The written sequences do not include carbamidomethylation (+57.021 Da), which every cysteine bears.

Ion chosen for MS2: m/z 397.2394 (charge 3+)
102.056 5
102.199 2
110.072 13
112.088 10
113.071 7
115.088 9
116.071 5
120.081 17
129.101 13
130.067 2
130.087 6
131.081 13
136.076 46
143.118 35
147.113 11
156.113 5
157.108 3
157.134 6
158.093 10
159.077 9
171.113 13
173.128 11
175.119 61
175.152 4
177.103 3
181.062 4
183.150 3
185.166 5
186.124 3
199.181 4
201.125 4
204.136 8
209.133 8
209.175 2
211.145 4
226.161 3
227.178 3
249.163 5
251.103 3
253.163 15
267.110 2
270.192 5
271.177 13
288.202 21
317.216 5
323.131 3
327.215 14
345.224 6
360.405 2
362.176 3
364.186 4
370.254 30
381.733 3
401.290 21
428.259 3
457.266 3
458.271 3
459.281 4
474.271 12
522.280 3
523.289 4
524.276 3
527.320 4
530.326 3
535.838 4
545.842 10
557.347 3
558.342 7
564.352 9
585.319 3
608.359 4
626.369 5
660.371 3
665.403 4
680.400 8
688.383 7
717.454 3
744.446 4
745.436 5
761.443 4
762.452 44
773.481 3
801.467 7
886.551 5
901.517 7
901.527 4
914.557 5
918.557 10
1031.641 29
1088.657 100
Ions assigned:
175.119 → y1 +R
288.202 → y2 +L
401.290 → y3 +I
564.352 → y4 +Y
665.403 → y5 +T
762.452 → y6 +P
381.733 → y6^2
918.557 → y7 +R
1031.641 → y8 +I
1088.657 → y9 +G
159.077 → b2 +TG
428.259 → b4 +IR
626.369 → b6 +PT
157.108 → y1-H2O
158.093 → y1-NH3
270.192 → y2-H2O
271.177 → y2-NH3
744.446 → y6-H2O
745.436 → y6-NH3
901.527 → y7-NH3
535.838 → y9-H2O^2
608.359 → b6-H2O
131.081 → a2
143.118 → GI-CO internal
171.113 → GI internal
199.181 → IL-CO internal
227.178 → IL internal
327.215 → GIR internal
362.176 → PTY internal
112.088 → imm(R-NH3)
136.076 → imm(Y)
What it could be:
1. TGIRPTYILR: 0.99
Modified residues: none; Precursor error: -1.3 ppm; Cleavages seen: 9 of 9; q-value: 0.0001; Organism: Rattus norvegicus; Precursor neutral mass: 1188.696 Da; Order not fixed by the main ion series: none

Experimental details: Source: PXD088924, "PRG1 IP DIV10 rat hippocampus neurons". The sample under study is from Rattus norvegicus. Sample conditions: material: primary hippocampal neurons, immunoprecipitate; time: 10 days in vitro. The peptides result from digestion with trypsin. Source instrument: Q Exactive HF-X. Processing: isotope clusters collapsed and converted to charge 1; other peaks left as measured.